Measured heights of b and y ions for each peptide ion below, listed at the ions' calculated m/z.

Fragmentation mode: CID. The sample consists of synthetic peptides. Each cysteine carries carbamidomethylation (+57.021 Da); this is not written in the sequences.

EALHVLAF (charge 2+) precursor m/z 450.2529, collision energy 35
166.086: 1000 <y1>; 201.087: 14 <b2>; 237.123: 716 <y2>; 350.207: 54 <y3>; 367.713: 81 <b7++>; 550.298: 27 <b5>; 586.335: 27 <y5>; 663.382: 270 <b6>;
699.419: 27 <y6>; 734.420: 581 <b7>

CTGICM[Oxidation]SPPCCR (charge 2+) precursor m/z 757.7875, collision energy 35
262.086: 40 <b2>; 319.107: 60 <b3>; 335.150: 30 <y2>; 432.191: 100 <b4>; 495.180: 50 <y3>; 542.196: 80 <y8++>; 592.222: 190 <b5>; 598.738: 20 <y9++>;
627.248: 150 <y10++>; 677.772: 40 <y11++>; 689.286: 1000 <y5>; 739.257: 600 <b6>; 776.318: 290 <y6>; 826.289: 200 <b7>; 923.342: 210 <b8>; 1020.395: 20 <b9>;
1083.384: 550 <y8>; 1180.425: 40 <b10>; 1196.468: 40 <y9>; 1253.489: 110 <y10>; 1340.456: 50 <b11>

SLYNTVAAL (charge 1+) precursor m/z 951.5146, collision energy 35
474.292: 33 <y5>; 478.230: 49 <b4>; 579.277: 115 <b5>; 588.335: 49 <y6>; 678.346: 524 <b6>; 749.383: 344 <b7>; 751.398: 82 <y7>; 820.420: 1000 <b8>

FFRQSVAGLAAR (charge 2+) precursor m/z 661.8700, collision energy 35
246.156: 40 <y2>; 295.144: 80 <b2>; 317.193: 90 <y3>; 329.206: 10 <y7++>; 383.206: 10 <b6++>; 430.277: 70 <y4>; 436.751: 20 <y9++>; 447.235: 20 <b8++>;
451.245: 380 <b3>; 487.299: 310 <y5>; 503.777: 40 <b9++>; 514.802: 230 <y10++>; 539.296: 40 <b10++>; 558.336: 540 <y6>; 574.814: 20 <b11++>; 579.304: 120 <b4>;
588.336: 120 <y11++>; 657.404: 130 <y7>; 666.336: 30 <b5>; 744.436: 630 <y8>; 765.404: 130 <b6>; 836.441: 180 <b7>; 872.495: 1000 <y9>; 893.463: 200 <b8>;
1006.547: 300 <b9>; 1077.584: 280 <b10>; 1148.621: 460 <b11>; 1175.664: 10 <y11>

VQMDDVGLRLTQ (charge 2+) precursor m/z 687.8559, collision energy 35
228.134: 210 <b2>; 248.124: 140 <y2>; 359.175: 70 <b3>; 361.208: 110 <y3>; 474.202: 90 <b4>; 507.755: 50 <b9++>; 517.309: 740 <y4>; 564.298: 80 <b10++>;
574.292: 130 <y10++>; 589.229: 190 <b5>; 614.821: 440 <b11++>; 630.393: 170 <y5>; 638.322: 110 <y11++>; 745.319: 70 <b7>; 786.483: 300 <y7>; 858.403: 350 <b8>;
901.510: 230 <y8>; 1014.504: 430 <b9>; 1016.537: 370 <y9>; 1127.588: 500 <b10>; 1147.578: 1000 <y10>; 1228.635: 600 <b11>

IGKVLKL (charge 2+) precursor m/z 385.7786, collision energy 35
132.102: 230 <y1>; 171.113: 110 <b2>; 236.678: 20 <y4++>; 260.197: 220 <y2>; 299.208: 160 <b3>; 300.726: 540 <y5++>; 320.231: 860 <b6++>; 329.237: 1000 <y6++>;
373.281: 350 <y3>; 398.276: 230 <b4>; 472.349: 420 <y4>; 511.360: 500 <b5>; 600.444: 240 <y5>; 639.455: 410 <b6>; 657.466: 1000 <y6>

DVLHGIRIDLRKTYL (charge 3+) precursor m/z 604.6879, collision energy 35
215.103: 80 <b2>; 295.165: 30 <y2>; 318.179: 50 <b6++>; 328.187: 20 <b3>; 340.708: 20 <y5++>; 396.213: 30 <y3>; 397.250: 1000 <y6++>; 452.772: 10 <b8++>;
454.764: 20 <y7++>; 465.246: 80 <b4>; 510.285: 170 <b9++>; 511.306: 40 <y8++>; 522.267: 150 <b5>; 524.308: 20 <y4>; 566.827: 380 <b10++>; 589.356: 110 <y9++>;
635.351: 20 <b6>; 644.878: 10 <b11++>; 645.898: 70 <y10++>; 674.409: 510 <y11++>; 680.409: 30 <y5>; 708.925: 40 <b12++>; 742.938: 620 <y12++>; 759.449: 20 <b13++>;
791.452: 30 <b7>; 793.493: 180 <y6>; 799.480: 920 <y13++>; 840.981: 80 <b14++>; 904.536: 20 <b8>; 908.520: 10 <y7>; 1019.563: 300 <b9>; 1021.604: 40 <y8>

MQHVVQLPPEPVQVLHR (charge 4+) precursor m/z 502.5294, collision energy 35
175.119: 30 <y1>; 199.086: 30 <b3++>; 213.135: 30 <y3++>; 283.508: 30 <y7+++>; 298.155: 30 <b5++>; 312.178: 20 <y2>; 326.698: 20 <y5++>; 358.873: 10 <y9+++>;
362.184: 140 <b6++>; 391.224: 390 <y10+++>; 397.165: 20 <b3>; 418.726: 160 <b7++>; 425.262: 120 <y3>; 428.919: 30 <y11+++>; 467.252: 80 <b8++>; 471.605: 50 <y12+++>;
489.280: 10 <y8++>; 496.234: 110 <b4>; 524.330: 40 <y4>; 537.806: 160 <y9++>; 580.300: 120 <b10++>; 583.337: 20 <y15+++>; 586.333: 1000 <y10++>; 595.302: 20 <b5>;
611.666: 20 <b16+++>; 626.023: 20 <y16+++>; 628.826: 70 <b11++>; 642.875: 130 <y11++>; 652.389: 80 <y5>; 678.361: 20 <b12++>; 706.904: 50 <y12++>; 723.361: 70 <b6>;
742.390: 30 <b13++>; 791.924: 160 <b14++>; 836.445: 90 <b7>; 848.510: 30 <y7>

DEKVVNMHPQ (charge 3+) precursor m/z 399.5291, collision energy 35
147.076: 90 <y1>; 187.090: 100 <b3++>; 244.129: 170 <y2>; 245.077: 100 <b2>; 256.618: 20 <y4++>; 286.158: 60 <b5++>; 313.639: 80 <y5++>; 343.179: 60 <b6++>;
363.174: 60 <y6++>; 373.172: 60 <b3>; 381.188: 1000 <y3>; 412.708: 30 <y7++>; 472.240: 120 <b4>; 477.229: 590 <b8++>; 512.229: 170 <y4>; 541.277: 100 <y9++>;
571.309: 110 <b5>; 626.271: 160 <y5>; 685.352: 20 <b6>

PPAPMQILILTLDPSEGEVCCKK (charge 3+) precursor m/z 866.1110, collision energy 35
435.238: 20 <y3>; 440.704: 30 <y7++>; 505.226: 20 <y8++>; 548.742: 20 <y9++>; 595.269: 60 <y4>; 597.268: 1000 <y10++>; 622.302: 40 <b6>; 654.782: 70 <y11++>;
694.337: 80 <y5>; 711.324: 40 <y12++>; 735.386: 130 <b7>; 761.847: 70 <y13++>; 818.389: 40 <y14++>; 823.380: 50 <y6>; 848.470: 310 <b8>; 874.932: 10 <y15++>;
880.402: 110 <y7>; 931.474: 30 <y16++>; 961.554: 260 <b9>; 988.016: 20 <y17++>; 1009.444: 50 <y8>; 1074.638: 140 <b10>; 1096.476: 80 <y9>; 1117.565: 10 <y19++>;
1166.091: 120 <y20++>; 1175.686: 60 <b11>; 1193.529: 460 <y10>; 1201.610: 50 <y21++>; 1250.136: 60 <y22++>; 1288.770: 20 <b12>; 1308.556: 170 <y11>; 1403.797: 370 <b13>;
1421.640: 40 <y12>; 1522.688: 40 <y13>; 1635.772: 10 <y14>

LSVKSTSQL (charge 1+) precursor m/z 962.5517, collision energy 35
300.192: 10 <b3>; 347.193: 10 <y3>; 428.287: 160 <b4>; 448.240: 10 <y4>; 515.319: 410 <b5>; 535.272: 50 <y5>; 616.366: 240 <b6>; 663.367: 720 <y6>;
703.398: 420 <b7>; 762.436: 360 <y7>; 831.457: 1000 <b8>; 849.468: 190 <y8>

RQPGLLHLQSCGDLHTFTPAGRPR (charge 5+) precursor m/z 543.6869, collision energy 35
243.151: 20 <y4++>; 285.167: 20 <b2>; 327.196: 50 <y6++>; 333.208: 10 <b6++>; 377.720: 20 <y7++>; 380.540: 120 <y10+++>; 401.738: 140 <b7++>; 418.235: 540 <y11+++>;
439.241: 20 <b4>; 451.254: 120 <y8++>; 456.577: 10 <y12+++>; 458.280: 80 <b8++>; 475.585: 10 <y13+++>; 485.294: 20 <y4>; 488.246: 20 <b13+++>; 501.778: 520 <y9++>;
522.309: 50 <b9++>; 525.940: 50 <b14+++>; 528.928: 30 <y14+++>; 552.325: 60 <b5>; 556.331: 30 <y5>; 557.939: 50 <y15+++>; 565.825: 20 <b10++>; 570.307: 40 <y10++>;
571.627: 50 <b15+++>; 600.625: 20 <y16+++>; 605.309: 30 <b16+++>; 626.849: 40 <y11++>; 638.320: 60 <y17+++>; 653.384: 30 <y6>; 654.332: 20 <b17+++>; 665.409: 140 <b6>;
674.351: 10 <b12++>; 684.363: 40 <y12++>; 688.014: 20 <b18+++>; 712.873: 10 <y13++>; 731.865: 1000 <b13++>; 759.395: 10 <y20+++>; 788.407: 110 <b14++>; 792.889: 20 <y14++>;
802.468: 40 <b7>; 836.405: 80 <y15++>; 915.552: 40 <b8>

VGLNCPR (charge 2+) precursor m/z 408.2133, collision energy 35
157.097: 130 <b2>; 175.119: 20 <y1>; 270.181: 150 <b3>; 272.172: 460 <y2>; 273.626: 50 <y4++>; 330.168: 600 <y5++>; 358.679: 150 <y6++>; 384.224: 250 <b4>;
432.202: 440 <y3>; 544.255: 50 <b5>; 546.245: 1000 <y4>; 659.329: 400 <y5>; 716.351: 650 <y6>

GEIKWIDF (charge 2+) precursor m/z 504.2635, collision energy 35
166.086: 320 <y1>; 187.071: 170 <b2>; 281.113: 750 <y2>; 300.155: 140 <b3>; 364.211: 20 <b6++>; 394.197: 50 <y3>; 411.231: 110 <y6++>; 421.724: 140 <b7++>;
428.250: 70 <b4>; 475.753: 30 <y7++>; 580.277: 90 <y4>; 614.330: 60 <b5>; 708.372: 430 <y5>; 727.414: 1000 <b6>; 821.456: 440 <y6>; 842.441: 950 <b7>